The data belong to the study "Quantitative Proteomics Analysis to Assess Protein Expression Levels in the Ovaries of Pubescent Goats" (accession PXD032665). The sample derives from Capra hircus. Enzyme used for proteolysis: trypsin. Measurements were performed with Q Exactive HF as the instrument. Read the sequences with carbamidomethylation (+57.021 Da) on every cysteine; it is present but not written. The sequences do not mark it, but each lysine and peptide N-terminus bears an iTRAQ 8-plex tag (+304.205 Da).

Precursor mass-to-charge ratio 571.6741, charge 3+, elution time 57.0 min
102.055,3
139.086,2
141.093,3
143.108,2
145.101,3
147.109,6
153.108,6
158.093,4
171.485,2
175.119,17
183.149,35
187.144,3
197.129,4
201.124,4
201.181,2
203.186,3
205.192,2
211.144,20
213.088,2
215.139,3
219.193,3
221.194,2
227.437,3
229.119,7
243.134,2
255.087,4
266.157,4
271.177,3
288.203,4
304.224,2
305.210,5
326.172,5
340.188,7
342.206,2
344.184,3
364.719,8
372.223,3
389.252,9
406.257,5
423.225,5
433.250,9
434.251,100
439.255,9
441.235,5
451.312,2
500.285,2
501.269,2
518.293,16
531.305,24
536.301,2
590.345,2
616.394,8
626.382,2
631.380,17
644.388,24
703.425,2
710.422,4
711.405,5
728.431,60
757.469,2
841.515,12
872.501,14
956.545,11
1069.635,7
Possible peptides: {"EPILDLPLETIR": "99%"}
PTMs: only the fixed ones | Formula: C71[13C]7H133N18[15N]O23 | Calculated monoisotopic mass: 1712.0027 Da | Mass error: -1.3 ppm | Stretches of unproven order: none
Interpreted peaks: 175.119: y1 | 288.203: y2 | 389.252: y3 | 518.293: y4 | 631.380: y5 | 728.431: y6 | 364.719: y6++ | 841.515: y7 | 956.545: y8 | 1069.635: y9 | 434.251: b1 | 531.305: b2 | 644.388: b3 | 757.469: b4 | 872.501: b5 | 158.093: y1-NH3 | 271.177: y2-NH3 | 372.223: y3-NH3 | 500.285: y4-H2O | 501.269: y4-NH3 | 710.422: y6-H2O | 711.405: y6-NH3 | 626.382: b3-H2O | 406.257: a1 | 616.394: a3 | 183.149: internal PI-CO | 187.144: internal TI-CO | 197.129: internal TI-H2O | 201.124: internal LD-CO | 211.144: internal PI | 215.139: internal TI | 229.119: internal LD | 243.134: internal LE | 326.172: internal DLP | 340.188: internal PLE | 344.184: internal LET | 439.255: internal PILD | 441.235: internal PLET | 102.055: Imm-E | 305.210: tag ion